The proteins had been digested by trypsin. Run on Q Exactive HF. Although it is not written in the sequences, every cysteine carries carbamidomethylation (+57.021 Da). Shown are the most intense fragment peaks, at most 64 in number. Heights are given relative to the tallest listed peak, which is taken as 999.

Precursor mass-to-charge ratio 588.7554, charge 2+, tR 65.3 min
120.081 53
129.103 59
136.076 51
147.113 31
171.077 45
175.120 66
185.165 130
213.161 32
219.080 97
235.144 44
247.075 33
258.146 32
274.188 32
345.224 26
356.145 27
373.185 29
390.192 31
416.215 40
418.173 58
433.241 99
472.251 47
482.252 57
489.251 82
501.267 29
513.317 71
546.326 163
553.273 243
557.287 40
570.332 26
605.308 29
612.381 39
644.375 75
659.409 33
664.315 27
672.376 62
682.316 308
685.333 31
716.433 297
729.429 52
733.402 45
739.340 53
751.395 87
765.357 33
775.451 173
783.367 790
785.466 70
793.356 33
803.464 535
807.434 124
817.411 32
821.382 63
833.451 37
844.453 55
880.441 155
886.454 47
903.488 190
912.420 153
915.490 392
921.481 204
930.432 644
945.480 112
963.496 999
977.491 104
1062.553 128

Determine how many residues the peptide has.
Number of residues: 9.

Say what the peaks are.
ion	m/z
y1	175.120
y4	553.273
y5	682.316
y6	783.367
y7	930.432
b2	247.075
y3-NH3	373.185
y6-H2O	765.357
y7-H2O	912.420
a2	219.080
Imm-F	120.081
Imm-Y	136.076

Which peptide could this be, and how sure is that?
DMFTEYNTR, secure

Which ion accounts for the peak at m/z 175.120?
The peak at m/z 175.120 comes from y1, that is, the last residue (R), charge 1+.

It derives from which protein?
Fumarate hydratase (TGVEG_267330, V5BD96, Toxoplasma gondii), residues 383 to 391; number of other genes with the same peptide: 1.